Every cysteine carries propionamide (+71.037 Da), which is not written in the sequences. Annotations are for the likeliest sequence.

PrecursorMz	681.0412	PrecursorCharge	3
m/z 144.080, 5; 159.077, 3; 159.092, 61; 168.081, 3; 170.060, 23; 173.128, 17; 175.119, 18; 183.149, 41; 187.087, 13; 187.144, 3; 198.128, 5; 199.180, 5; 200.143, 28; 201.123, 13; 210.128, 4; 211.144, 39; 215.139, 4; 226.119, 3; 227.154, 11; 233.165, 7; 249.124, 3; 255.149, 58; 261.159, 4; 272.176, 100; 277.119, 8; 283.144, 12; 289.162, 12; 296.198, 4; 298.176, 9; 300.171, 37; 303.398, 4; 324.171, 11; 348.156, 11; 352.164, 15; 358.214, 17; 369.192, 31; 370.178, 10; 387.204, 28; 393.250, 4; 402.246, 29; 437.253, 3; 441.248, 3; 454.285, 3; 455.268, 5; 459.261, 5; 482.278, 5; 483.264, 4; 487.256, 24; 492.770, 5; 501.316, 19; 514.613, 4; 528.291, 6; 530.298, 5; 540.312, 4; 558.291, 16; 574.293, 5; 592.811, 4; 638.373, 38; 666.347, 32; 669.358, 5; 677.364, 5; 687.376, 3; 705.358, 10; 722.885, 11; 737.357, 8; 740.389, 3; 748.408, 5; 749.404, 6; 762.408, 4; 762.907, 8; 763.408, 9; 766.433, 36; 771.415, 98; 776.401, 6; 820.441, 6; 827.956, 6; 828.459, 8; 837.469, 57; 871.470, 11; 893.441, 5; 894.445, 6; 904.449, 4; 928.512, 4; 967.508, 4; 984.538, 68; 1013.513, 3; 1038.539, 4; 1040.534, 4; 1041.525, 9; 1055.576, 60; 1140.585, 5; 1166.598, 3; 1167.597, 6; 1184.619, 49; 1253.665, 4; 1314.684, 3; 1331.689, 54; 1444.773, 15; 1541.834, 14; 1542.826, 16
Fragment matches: 175.12 = y1, 289.16 = y2, 402.25 = y3, 501.32 = y4, 638.37 = y5, 766.43 = y6, 837.47 = y7, 984.54 = y8, 492.77 = y8^2, 1055.58 = y9, 528.29 = y9^2, 1184.62 = y10, 592.81 = y10^2, 1331.69 = y11, 666.35 = y11^2, 1444.77 = y12, 722.89 = y12^2, 1541.83 = y13, 771.42 = y13^2, 827.96 = y14^2, 871.47 = y15^2, 300.17 = b2, 387.20 = b3, 820.44 = b14^2, 749.40 = y6-NH3, 967.51 = y8-NH3, 1166.60 = y10-H2O, 1167.60 = y10-NH3, 762.41 = y13-H2O^2, 762.91 = y13-NH3^2, 369.19 = b3-H2O, 482.28 = b4-H2O, 272.18 = a2, 173.13 = int LS-CO, 183.15 = int LP-CO, 201.12 = int LS, 211.14 = int LP, 233.17 = int LF-CO, 249.12 = int FE-CO, 261.16 = int LF, 277.12 = int FE, 298.18 = int SLP, 348.16 = int FEA, 358.21 = int PLF, 487.26 = int PLFE, 558.29 = int PLFEA, 705.36 = int PLFEAF, 159.09 = imm(W), 763.41 = y13-NH3^2 M+1, 828.46 = y14^2 M+1, 1542.83 = y13 M+1
Candidate: WLSLPLFEAFAQHVLNR (very strong, 99%)
Elemental formula: C98H145N25O23; Theoretical neutral mass: 2040.0945 Da; Precursor mass error: +3.6 ppm; Backbone bonds with an ion: 15 of 16; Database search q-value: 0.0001; Organism: Homo sapiens

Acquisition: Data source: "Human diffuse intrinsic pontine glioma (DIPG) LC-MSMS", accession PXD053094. Sample source (organism): Homo sapiens. Experimental condition: material: anti-Flag immunoprecipitate from whole-cell lysate; extract: Flag affinity pull-down, SDS-PAGE gel bands. Digestion protease: trypsin. Fragment spectra were generated by HCD and measured on Q Exactive HF.